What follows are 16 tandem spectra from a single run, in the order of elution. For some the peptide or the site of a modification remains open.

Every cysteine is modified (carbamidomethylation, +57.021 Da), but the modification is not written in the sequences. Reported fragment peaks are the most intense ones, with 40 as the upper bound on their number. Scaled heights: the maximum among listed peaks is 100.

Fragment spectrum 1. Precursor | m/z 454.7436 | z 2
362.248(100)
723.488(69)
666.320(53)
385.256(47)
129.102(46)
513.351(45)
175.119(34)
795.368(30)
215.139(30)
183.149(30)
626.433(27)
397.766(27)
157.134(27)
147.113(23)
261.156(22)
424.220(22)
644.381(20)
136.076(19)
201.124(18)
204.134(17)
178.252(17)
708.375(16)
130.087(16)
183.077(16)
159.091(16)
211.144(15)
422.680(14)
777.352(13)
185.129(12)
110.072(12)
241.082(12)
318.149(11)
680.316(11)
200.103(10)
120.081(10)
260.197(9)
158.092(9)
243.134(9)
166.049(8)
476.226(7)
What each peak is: 129.10 -> y1-18 | 130.09 -> y1-17 | 147.11 -> y1 | 183.08 -> b2-17 | 200.10 -> b2 | 260.20 -> y2 | 644.38 -> y6-64 | 708.38 -> y6
Sequence: AQAM[Oxidation]VMLK picked at isotope +1
Conf.: 40%
Next best: AQAMVM[Oxidation]LK picked at isotope +1 (confidence 20%)
The site of the modification is ambiguous.

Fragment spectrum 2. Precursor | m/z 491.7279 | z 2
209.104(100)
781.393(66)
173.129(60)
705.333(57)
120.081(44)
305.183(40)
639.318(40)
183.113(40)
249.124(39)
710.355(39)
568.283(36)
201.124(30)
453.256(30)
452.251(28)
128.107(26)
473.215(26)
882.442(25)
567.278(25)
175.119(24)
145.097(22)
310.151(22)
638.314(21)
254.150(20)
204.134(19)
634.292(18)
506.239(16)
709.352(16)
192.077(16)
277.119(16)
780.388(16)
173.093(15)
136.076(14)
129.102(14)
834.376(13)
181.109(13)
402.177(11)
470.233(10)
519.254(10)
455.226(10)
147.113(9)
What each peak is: 120.08 -> imm(F) | 175.12 -> y1 | 249.12 -> a2 | 277.12 -> b2 | 506.24 -> y4 | 634.29 -> y5 | 705.33 -> y6 | 834.38 -> y7
Sequence: FEAQMAER picked at isotope +1
Conf.: 99%
Matched intensity: 21%
Bonds covered: 5 of 7
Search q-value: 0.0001

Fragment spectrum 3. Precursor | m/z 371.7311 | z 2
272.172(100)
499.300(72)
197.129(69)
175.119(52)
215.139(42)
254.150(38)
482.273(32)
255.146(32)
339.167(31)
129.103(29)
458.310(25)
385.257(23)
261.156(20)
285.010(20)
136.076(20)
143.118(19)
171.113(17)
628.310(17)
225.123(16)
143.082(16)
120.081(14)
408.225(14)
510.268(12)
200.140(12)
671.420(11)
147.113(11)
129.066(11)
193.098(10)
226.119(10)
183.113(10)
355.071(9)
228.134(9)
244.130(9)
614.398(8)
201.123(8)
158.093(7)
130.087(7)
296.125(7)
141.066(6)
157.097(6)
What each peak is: 129.07 -> b2 | 158.09 -> a3 | 175.12 -> y1 | 458.31 -> y4 | 614.40 -> y6 | 671.42 -> y7
Sequence: AGGVAVIR
Conf.: 75%

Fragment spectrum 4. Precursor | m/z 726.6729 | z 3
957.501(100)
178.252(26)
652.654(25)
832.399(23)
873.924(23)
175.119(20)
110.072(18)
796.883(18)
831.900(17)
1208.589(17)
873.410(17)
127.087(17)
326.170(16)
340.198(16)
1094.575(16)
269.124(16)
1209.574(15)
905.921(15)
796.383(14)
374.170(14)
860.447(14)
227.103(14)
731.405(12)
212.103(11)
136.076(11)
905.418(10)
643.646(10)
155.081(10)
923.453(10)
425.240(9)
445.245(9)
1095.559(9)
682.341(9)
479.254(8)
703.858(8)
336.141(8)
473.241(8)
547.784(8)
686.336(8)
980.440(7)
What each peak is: 110.07 -> imm(H) | 127.09 -> a2 | 136.08 -> imm(Y) | 155.08 -> b2 | 175.12 -> y1 | 212.10 -> int. PN | 227.10 -> int. PE | 269.12 -> b3 | 479.25 -> y9^2 | 547.78 -> y10^2 | 686.34 -> y12^2 | 731.41 -> y7 | 796.38 -> y14^2 | 796.88 -> y14^2 isotope | 831.90 -> y15^2 | 832.40 -> y15^2 isotope | 860.45 -> y8 | 905.42 -> y16^2 | 905.92 -> y16^2 isotope | 957.50 -> y9
Sequence: GPNVM[Oxidation]AGYYNHPEETAAALR picked at isotope +1
Conf.: 95%
Matched intensity: 57%
Bonds covered: 11 of 19
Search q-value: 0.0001

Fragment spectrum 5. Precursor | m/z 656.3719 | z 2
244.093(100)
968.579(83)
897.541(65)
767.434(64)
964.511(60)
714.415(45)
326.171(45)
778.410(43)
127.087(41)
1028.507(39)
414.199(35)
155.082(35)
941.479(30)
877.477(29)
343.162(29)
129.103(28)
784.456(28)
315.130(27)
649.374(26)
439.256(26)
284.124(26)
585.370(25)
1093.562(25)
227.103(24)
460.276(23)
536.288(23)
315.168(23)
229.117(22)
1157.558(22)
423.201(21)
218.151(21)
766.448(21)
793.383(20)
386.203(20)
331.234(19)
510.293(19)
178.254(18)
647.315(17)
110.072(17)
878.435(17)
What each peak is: 129.10 -> y1-18 | 218.15 -> y2 | 244.09 -> b3 | 315.17 -> a4 | 326.17 -> int. PVE | 331.23 -> y3 | 343.16 -> b4 | 386.20 -> a5 | 414.20 -> b5 | 439.26 -> int. PVEI | 460.28 -> y4 | 510.29 -> int. PVEIA | 766.45 -> y7-18 | 767.43 -> y7-17 | 784.46 -> y7 | 897.54 -> y8 | 968.58 -> y9
Sequence: GGEVALQPVEIAK picked at isotope +1
Conf.: 99%
Matched intensity: 50%
Bonds covered: 7 of 12
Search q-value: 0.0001

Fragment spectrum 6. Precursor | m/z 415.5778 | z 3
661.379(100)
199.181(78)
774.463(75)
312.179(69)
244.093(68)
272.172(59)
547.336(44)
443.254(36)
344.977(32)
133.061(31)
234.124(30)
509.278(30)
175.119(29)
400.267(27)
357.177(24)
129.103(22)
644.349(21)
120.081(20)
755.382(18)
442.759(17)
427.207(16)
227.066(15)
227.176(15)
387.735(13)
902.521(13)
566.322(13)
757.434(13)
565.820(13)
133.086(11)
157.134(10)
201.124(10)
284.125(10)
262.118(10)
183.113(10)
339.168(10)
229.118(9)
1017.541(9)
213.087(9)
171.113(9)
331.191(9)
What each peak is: 120.08 -> imm(F) | 175.12 -> y1 | 199.18 -> a2 | 201.12 -> int. LD-28 | 227.18 -> b2 | 229.12 -> int. LD | 234.12 -> int. NF-28 | 244.09 -> int. DQ | 262.12 -> int. NF | 272.17 -> y2 | 331.19 -> y5^2 | 357.18 -> int. LDQ | 387.74 -> y6^2 | 400.27 -> y3 | 443.25 -> y7-17^2 | 509.28 -> y8^2 | 547.34 -> y4 | 565.82 -> y9^2 | 566.32 -> b5-17 | 644.35 -> y5-17 | 661.38 -> y5 | 757.43 -> y6-17 | 774.46 -> y6 | 902.52 -> y7 | 1017.54 -> y8
Sequence: LLDQLNFKPR picked at isotope +1
Conf.: 99%
Matched intensity: 73%
Bonds covered: 9 of 9
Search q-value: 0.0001

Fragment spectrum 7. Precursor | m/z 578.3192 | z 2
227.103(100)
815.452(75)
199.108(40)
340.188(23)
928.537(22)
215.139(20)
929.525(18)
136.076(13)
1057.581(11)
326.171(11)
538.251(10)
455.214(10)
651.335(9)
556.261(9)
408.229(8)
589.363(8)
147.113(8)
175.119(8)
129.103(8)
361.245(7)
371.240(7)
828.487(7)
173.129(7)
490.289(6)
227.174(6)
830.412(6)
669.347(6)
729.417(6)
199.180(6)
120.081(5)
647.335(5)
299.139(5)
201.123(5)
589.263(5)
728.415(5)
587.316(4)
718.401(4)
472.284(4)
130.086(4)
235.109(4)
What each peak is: 129.10 -> y1-18 | 130.09 -> y1-17 | 147.11 -> y1 | 199.11 -> a2 | 215.14 -> int. TI | 227.10 -> b2 | 326.17 -> int. PEV | 340.19 -> b3 | 361.25 -> y3 | 408.23 -> y7^2 | 455.21 -> int. PEVE | 490.29 -> y4 | 556.26 -> int. PEVET | 589.36 -> y5 | 647.34 -> b6-18 | 669.35 -> int. PEVETI | 718.40 -> y6 | 815.45 -> y7 | 928.54 -> y8 | 1057.58 -> y9
Sequence: PELPEVETIK picked at isotope +1
Conf.: 99%
Matched intensity: 74%
Bonds covered: 8 of 9
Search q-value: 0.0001

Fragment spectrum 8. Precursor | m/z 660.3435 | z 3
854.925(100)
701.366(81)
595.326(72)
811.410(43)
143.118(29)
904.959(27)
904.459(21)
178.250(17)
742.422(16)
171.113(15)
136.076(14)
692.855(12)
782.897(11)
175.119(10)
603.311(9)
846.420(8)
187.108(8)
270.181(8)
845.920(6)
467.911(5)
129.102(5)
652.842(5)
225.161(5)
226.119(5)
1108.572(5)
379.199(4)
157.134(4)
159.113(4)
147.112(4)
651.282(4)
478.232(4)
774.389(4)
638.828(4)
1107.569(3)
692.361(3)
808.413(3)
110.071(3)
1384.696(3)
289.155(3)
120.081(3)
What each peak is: 120.08 -> imm(F) | 136.08 -> imm(Y) | 143.12 -> a2 | 159.11 -> int. VS-28 | 171.11 -> b2 | 175.12 -> y1 | 187.11 -> int. VS | 270.18 -> b3 | 595.33 -> y11^2 | 603.31 -> y17^3 | 652.84 -> y12^2 | 692.36 -> y13-18^2 | 692.86 -> y13-17^2 | 701.37 -> y13^2 | 742.42 -> y7 | 774.39 -> y14-17^2 | 782.90 -> y14^2 | 811.41 -> y15^2 | 845.92 -> y16-18^2 | 846.42 -> y16-18^2 isotope | 854.93 -> y16^2 | 904.46 -> y17^2 | 904.96 -> y17^2 isotope | 1384.70 -> y13-17
Sequence: GLVSGYPDGSFRPGQVVSR picked at isotope +1
Conf.: 99%
Matched intensity: 87%
Bonds covered: 9 of 18
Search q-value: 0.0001

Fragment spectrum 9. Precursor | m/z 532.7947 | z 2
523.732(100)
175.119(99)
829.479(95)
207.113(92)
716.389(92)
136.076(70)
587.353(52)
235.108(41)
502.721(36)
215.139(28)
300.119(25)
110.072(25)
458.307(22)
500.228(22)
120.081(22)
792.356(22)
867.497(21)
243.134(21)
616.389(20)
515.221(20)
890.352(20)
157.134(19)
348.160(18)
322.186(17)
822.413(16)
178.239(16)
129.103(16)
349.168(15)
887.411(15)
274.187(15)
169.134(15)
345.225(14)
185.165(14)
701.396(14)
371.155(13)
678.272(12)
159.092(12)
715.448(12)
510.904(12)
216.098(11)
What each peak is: 136.08 -> imm(Y) | 175.12 -> y1 | 207.11 -> a2 | 215.14 -> int. LE-28 | 235.11 -> b2 | 243.13 -> int. LE | 345.23 -> y3 | 458.31 -> y4 | 587.35 -> y5 | 716.39 -> y6 | 829.48 -> y7
Sequence: AYLEEIVAR picked at isotope +1
Conf.: 99%
Matched intensity: 51%
Bonds covered: 6 of 8
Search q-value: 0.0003

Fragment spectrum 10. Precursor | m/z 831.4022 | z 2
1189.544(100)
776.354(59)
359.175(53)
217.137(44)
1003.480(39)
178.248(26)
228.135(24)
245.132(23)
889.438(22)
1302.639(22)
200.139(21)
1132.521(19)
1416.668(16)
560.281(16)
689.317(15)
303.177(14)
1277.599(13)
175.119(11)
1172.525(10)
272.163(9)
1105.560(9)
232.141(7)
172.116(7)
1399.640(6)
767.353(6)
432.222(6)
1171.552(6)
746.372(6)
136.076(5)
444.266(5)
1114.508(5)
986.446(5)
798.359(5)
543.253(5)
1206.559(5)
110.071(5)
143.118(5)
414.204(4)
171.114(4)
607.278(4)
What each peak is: 143.12 -> int. LG-28 | 171.11 -> int. LG | 175.12 -> y1 | 200.14 -> int. LN-28 | 217.14 -> a2 | 228.14 -> int. LN | 232.14 -> y2 | 245.13 -> b2 | 303.18 -> y3 | 359.18 -> b3 | 432.22 -> y4 | 543.25 -> y5-17 | 560.28 -> y5 | 689.32 -> y6 | 776.35 -> y7 | 889.44 -> y8 | 986.45 -> y9-17 | 1003.48 -> y9 | 1114.51 -> y10-18 | 1132.52 -> y10 | 1172.53 -> y11-17 | 1189.54 -> y11 | 1302.64 -> y12 | 1399.64 -> y13-17 | 1416.67 -> y13
Sequence: MLNLGENLSEQEAGR picked at isotope +1
Conf.: 99%
Matched intensity: 83%
Bonds covered: 13 of 14
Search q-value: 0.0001

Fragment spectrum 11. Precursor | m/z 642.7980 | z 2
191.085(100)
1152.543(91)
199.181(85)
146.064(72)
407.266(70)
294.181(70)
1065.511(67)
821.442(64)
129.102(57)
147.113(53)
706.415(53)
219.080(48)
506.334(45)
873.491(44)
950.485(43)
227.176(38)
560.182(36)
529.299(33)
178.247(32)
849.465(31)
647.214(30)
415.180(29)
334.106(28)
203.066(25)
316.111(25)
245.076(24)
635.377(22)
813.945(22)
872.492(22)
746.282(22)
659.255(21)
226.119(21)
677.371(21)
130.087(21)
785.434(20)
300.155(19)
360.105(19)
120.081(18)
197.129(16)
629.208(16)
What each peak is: 120.08 -> imm(F) | 129.10 -> y1-18 | 130.09 -> y1-17 | 147.11 -> y1 | 191.09 -> a2 | 203.07 -> int. SD | 219.08 -> b2 | 245.08 -> int. DE | 294.18 -> y2 | 300.16 -> int. AEV | 334.11 -> b3 | 360.11 -> int. DED | 407.27 -> y3 | 415.18 -> int. DAEV | 506.33 -> y4 | 635.38 -> y5 | 706.42 -> y6 | 821.44 -> y7 | 950.49 -> y8 | 1065.51 -> y9 | 1152.54 -> y10
Sequence: MSDEDAEVLFK picked at isotope +1
Conf.: 99%
Matched intensity: 61%
Bonds covered: 10 of 10
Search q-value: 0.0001

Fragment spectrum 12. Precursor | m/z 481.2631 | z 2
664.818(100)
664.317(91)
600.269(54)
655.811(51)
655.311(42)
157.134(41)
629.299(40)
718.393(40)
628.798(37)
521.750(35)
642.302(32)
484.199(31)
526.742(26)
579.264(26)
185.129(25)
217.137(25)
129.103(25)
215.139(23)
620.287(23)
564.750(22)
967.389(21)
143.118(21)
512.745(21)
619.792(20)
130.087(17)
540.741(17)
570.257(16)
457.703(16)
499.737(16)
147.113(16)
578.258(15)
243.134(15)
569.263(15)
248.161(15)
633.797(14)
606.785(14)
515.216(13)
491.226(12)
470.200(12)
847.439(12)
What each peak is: 215.14 -> a2 | 243.13 -> b2 | 718.39 -> y6 | 847.44 -> y7
Sequence: LEALDLMR picked at isotope +1
Conf.: 35%

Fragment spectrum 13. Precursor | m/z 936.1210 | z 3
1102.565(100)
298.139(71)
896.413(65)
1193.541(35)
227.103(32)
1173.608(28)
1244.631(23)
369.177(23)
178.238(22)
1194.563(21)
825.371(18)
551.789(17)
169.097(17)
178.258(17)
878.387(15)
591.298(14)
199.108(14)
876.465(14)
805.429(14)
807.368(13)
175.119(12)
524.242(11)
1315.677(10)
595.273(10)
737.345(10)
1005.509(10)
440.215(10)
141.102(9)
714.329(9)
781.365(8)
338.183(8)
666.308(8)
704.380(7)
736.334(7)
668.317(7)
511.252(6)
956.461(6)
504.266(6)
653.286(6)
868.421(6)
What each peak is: 141.10 -> int. AP-28 | 169.10 -> int. AP | 199.11 -> int. EP-28 | 227.10 -> int. EP | 298.14 -> int. PAE | 369.18 -> int. APAE | 440.22 -> int. PEAAA | 504.27 -> y4 | 511.25 -> int. PEAAAA | 524.24 -> b5 | 551.79 -> y10^2 | 591.30 -> y5 | 595.27 -> int. PAEPEA | 653.29 -> b6 | 704.38 -> y6 | 736.33 -> b7-18 | 781.37 -> b16^2 | 805.43 -> y7 | 807.37 -> b8-18 | 825.37 -> b8 | 868.42 -> a9 | 876.47 -> y8 | 878.39 -> b9-18 | 896.41 -> b9 | 1005.51 -> y9 | 1102.57 -> y10 | 1173.61 -> y11 | 1193.54 -> b12 | 1244.63 -> y12 | 1315.68 -> y13
Sequence: GHTDIETAAPAEPEAAAAPEATLSDLEK picked at isotope +1
Conf.: 99%
Matched intensity: 84%
Bonds covered: 15 of 27
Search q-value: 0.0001
Protein match: CheC, inhibitor of MCP methylation (Moth_0805, Q2RKB6)
Position in protein: 16-43

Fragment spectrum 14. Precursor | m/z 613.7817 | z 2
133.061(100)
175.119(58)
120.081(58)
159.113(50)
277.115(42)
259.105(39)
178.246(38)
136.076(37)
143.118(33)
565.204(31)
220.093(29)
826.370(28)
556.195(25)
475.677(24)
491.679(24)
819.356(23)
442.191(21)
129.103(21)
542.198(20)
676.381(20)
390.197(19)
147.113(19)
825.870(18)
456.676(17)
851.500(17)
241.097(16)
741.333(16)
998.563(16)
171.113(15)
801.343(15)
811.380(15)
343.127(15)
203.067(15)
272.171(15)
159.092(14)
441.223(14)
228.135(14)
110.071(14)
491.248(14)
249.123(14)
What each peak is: 120.08 -> imm(F) | 133.06 -> y1 | 203.07 -> y2-17 | 220.09 -> y2 | 259.11 -> y3-18 | 277.12 -> y3 | 343.13 -> b4-18 | 390.20 -> y4 | 442.19 -> b5-18 | 491.25 -> y5 | 819.36 -> b8-18
Sequence: DGTSVEFTIGSN
Conf.: 90%
Matched intensity: 36%
Bonds covered: 5 of 11
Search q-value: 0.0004
Protein match: Copper amine oxidase-like protein (Moth_2343, Q2RG10)
Position in protein: 689-700
Peptide ends: one end was not made by the enzyme

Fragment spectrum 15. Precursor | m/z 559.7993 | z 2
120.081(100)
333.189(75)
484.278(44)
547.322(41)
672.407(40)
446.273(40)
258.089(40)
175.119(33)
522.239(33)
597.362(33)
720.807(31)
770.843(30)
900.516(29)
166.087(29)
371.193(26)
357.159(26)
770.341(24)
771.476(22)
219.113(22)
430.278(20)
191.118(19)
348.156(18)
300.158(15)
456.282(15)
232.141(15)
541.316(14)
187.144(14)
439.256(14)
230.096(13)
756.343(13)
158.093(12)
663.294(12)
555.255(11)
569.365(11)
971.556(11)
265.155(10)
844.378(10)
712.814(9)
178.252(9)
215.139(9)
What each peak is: 120.08 -> imm(F) | 166.09 -> y1 | 265.16 -> y2 | 300.16 -> int. GEL | 357.16 -> int. PCV | 371.19 -> b4 | 456.28 -> a5 | 484.28 -> b5 | 522.24 -> y4 | 569.37 -> a6 | 597.36 -> b6
Sequence: IAGELLPCVF
Conf.: 99%
Matched intensity: 34%
Bonds covered: 5 of 9
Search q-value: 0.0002
Peptide ends: one end was not made by the enzyme

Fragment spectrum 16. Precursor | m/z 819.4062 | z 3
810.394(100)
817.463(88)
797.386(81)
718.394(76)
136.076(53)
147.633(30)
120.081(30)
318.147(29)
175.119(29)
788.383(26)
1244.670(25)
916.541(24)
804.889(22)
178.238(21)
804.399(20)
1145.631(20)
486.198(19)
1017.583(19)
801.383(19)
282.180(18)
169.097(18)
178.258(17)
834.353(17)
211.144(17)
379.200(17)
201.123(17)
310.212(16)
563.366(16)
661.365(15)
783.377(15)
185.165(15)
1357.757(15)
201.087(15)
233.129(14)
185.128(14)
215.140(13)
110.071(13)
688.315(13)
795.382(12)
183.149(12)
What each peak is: 120.08 -> imm(F) | 136.08 -> imm(Y) | 175.12 -> y1 | 661.37 -> y5 | 718.39 -> y6 | 817.46 -> y7 | 834.35 -> b7 | 916.54 -> y8 | 1017.58 -> y9 | 1145.63 -> y11
Sequence: FDDEDLVLAEYGATVVGMEILR picked at isotope +1
Conf.: 90%
Matched intensity: 36%
Bonds covered: 8 of 21
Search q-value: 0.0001

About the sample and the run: Sample source (organism): Moorella thermoacetica ATCC 39073. Proteins extracted with 1% SDS and 8 M urea, sonicated, trypsin digested, C18 spin column cleanup; EASY-nano-LC 1200 coupled to Orbitrap Fusion Lumos, DDA, label-free. Experimental condition: strain: ATCC 39073. Proteolysis: trypsin. Instrument and fragmentation method: Orbitrap Fusion Lumos, HCD.